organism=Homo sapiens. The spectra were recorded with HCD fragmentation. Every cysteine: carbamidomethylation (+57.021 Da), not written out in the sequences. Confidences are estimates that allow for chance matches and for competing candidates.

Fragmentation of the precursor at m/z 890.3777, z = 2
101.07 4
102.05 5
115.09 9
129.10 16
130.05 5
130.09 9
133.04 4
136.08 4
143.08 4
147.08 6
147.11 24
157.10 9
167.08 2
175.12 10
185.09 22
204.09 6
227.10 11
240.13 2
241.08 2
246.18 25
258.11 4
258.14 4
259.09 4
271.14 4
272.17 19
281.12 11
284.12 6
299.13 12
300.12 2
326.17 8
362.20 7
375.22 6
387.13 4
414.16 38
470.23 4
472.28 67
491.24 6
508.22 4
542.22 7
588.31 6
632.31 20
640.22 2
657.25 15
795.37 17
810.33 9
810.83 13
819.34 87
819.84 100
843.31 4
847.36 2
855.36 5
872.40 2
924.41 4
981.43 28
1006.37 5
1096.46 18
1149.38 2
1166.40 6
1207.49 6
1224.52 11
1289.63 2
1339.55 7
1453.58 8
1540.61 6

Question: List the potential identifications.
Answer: {"AAPSNDQDGEYCPEVK": 0.99}

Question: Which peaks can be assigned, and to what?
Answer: 101.07 -> immonium Q; 102.05 -> immonium E; 115.09 -> a2; 129.10 -> y1-18; 130.09 -> y1-17; 133.04 -> immonium C(cam); 136.08 -> immonium Y; 143.08 -> b2; 147.11 -> y1; 157.10 -> internal PS-28; 167.08 -> internal PS-18; 185.09 -> internal PS; 227.10 -> internal PE; 240.13 -> b3; 246.18 -> y2; 281.12 -> internal PSN-18; 299.13 -> internal PSN; 326.17 -> internal PEV; 375.22 -> y3; 387.13 -> internal CPE; 414.16 -> internal PSND; 472.28 -> y4; 542.22 -> internal PSNDQ; 632.31 -> y5; 657.25 -> internal PSNDQD; 795.37 -> y6; 810.33 -> y14-18^2+; 810.83 -> y14-17^2+; 819.34 -> y14^2+; 819.84 -> y14^2+ 13C; 924.41 -> y7; 981.43 -> y8; 1096.46 -> y9; 1207.49 -> y10-17; 1224.52 -> y10; 1339.55 -> y11; 1453.58 -> y12; 1540.61 -> y13

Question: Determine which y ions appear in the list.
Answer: y1, y2, y3, y4, y5, y6, y7, y8, y9, y10, y11, y12, y13 and y14.

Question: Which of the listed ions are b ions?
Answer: b2 and b3.

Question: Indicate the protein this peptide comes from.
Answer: SRSF protein kinase 2 (SRPK2, P78362), residues 309 to 324.

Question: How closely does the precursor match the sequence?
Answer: Calculated m/z: 890.3781; error: -0.5 ppm.